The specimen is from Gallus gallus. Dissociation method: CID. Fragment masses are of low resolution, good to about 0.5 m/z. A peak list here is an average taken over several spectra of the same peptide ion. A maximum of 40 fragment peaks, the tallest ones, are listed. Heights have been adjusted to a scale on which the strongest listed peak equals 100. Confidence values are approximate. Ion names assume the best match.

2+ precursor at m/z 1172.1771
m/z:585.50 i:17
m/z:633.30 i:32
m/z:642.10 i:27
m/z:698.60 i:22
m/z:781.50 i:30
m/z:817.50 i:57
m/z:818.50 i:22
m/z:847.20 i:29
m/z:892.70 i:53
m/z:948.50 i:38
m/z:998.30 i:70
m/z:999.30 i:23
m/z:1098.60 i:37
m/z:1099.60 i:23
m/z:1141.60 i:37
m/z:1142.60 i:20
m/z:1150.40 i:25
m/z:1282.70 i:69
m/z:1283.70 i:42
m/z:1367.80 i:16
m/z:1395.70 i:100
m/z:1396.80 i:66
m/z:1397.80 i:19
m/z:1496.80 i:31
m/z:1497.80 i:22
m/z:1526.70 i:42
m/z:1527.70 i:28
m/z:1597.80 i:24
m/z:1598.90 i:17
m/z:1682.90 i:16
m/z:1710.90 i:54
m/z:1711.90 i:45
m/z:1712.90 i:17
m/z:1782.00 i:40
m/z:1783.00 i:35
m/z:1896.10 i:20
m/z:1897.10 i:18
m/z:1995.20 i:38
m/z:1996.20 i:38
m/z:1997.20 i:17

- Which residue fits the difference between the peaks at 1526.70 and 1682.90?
  The gap amounts to 156.20; the matching residue is arginine (R) at residue mass 156.10.

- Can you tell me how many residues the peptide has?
  Length: 22 residues.

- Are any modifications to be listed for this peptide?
  None to report.

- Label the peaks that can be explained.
  633.30 y6+, 948.50 y9+ +TTI, 1526.70 y15+, 1682.90 y16+ +R, 892.70 y17++ +T, 817.50 b7+, 1098.60 b10+ +PAL, 585.50 b11++ +A, 1282.70 b12+ +L, 642.10 b12++, 1395.70 b13+ +I, 698.60 b13++, 1496.80 b14+ +T, 1597.80 b15+ +T, 1710.90 b16+ +I, 1782.00 b17+ +A, 1896.10 b18+ +N, 1995.20 b19+ +V, 998.30 b19++, 1367.80 a13+, 847.20 y8+ or b16-H2O++, 818.50 b7+ iso1, 1099.60 b10+ iso1, 1283.70 b12+ iso1, 1396.80 b13+ iso1, 1497.80 b14+ iso1, 1527.70 y15+ iso1, 1598.90 b15+ iso1, 1711.90 b16+ iso1, 1783.00 b17+ iso1, 1897.10 b18+ iso1, 1996.20 b19+ iso1

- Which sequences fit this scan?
  AVIFETRPALALITTIANVAMK [99%]

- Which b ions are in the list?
  b7, b10, b11, b12, b13, b14, b15, b16, b17, b18 and b19.

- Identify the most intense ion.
  The signal at m/z 1395.70 corresponds to b13+, namely the first 13 residues (AVIFETRPALALI), charge 1+.

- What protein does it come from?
  Vitellogenin-2 (VTG2, P02845), residues 556 to 577.